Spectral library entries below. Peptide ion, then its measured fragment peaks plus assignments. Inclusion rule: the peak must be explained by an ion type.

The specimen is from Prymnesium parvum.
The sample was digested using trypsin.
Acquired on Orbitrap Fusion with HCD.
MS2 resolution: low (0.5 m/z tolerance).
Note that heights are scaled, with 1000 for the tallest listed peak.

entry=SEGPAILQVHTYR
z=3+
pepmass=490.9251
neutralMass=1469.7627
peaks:
189.1 : 1000 (a2), 916.5 : 881 (y7), 803.5 : 692 (y6), 576.3 : 531 (y4), 217.1 : 528 (b2), 675.4 : 466 (y5), 439.3 : 324 (y3), 419.2 : 289 (y11+++), 458.7 : 223 (y7++), 175.1 : 216 (y1)
1100.6 : 196 (y9), 338.3 : 194 (y2 or y5++), 199.2 : 153 (b2-H2O), 1029.6 : 150 (y8), 157.1 : 145 (y1-H2O), 550.8 : 138 (y9++), 515.2 : 122 (y8++), 274.1 : 115 (b3), 402.2 : 102 (y6++), 424.2 : 96 (b5-H2O)
136.0 : 93 (immonium Y), 899.5 : 87 (y7-NH3), 393.2 : 86 (y6-H2O++), 627.8 : 81 (y11++), 256.1 : 75 (b3-H2O)
Confidence in the match: 0.99

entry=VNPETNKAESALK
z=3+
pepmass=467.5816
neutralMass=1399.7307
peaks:
129.1 : 1000 (y1-H2O), 594.3 : 598 (y11++), 147.2 : 580 (y1), 214.1 : 575 (b2), 547.3 : 532 (y5), 197.1 : 503 (b2-NH3), 618.4 : 454 (y6), 961.5 : 405 (y9), 166.1 : 326 (y3++), 186.1 : 255 (a2)
260.2 : 248 (y2), 418.3 : 239 (y4), 545.9 : 188 (y10++), 1090.6 : 175 (y10), 746.4 : 158 (y7), 860.5 : 118 (y8), 481.3 : 111 (y9++), 529.3 : 83 (y5-H2O), 600.4 : 81 (y6-H2O)
Confidence in the match: 0.99

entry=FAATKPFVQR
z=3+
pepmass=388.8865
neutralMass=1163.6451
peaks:
120.2 : 1000 (immonium F), 646.4 : 562 (y5), 191.2 : 112 (a2), 175.2 : 80 (y1), 549.3 : 59 (y4), 774.6 : 39 (y6), 219.1 : 38 (b2), 629.4 : 35 (y5-NH3), 286.1 : 30 (y2-NH3), 323.7 : 29 (y5++)
402.2 : 29 (y3), 875.5 : 27 (y7), 385.2 : 24 (y3-NH3), 647.2 : 23 (y5 M+1), 303.2 : 22 (y2), 275.2 : 21 (y4++)
Confidence in the match: 0.99

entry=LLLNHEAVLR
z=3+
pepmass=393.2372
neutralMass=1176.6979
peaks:
199.2 : 1000 (a2), 110.1 : 975 (immonium H), 587.4 : 623 (y5), 175.1 : 622 (y1), 458.3 : 548 (y4), 362.7 : 276 (y6++), 227.2 : 240 (b2), 271.2 : 212 (y2-NH3), 288.2 : 199 (y2), 724.4 : 172 (y6)
158.1 : 165 (y1-NH3), 420.2 : 153 (y7++), 157.1 : 146 (y1-H2O), 838.5 : 82 (y7)
Confidence in the match: 0.99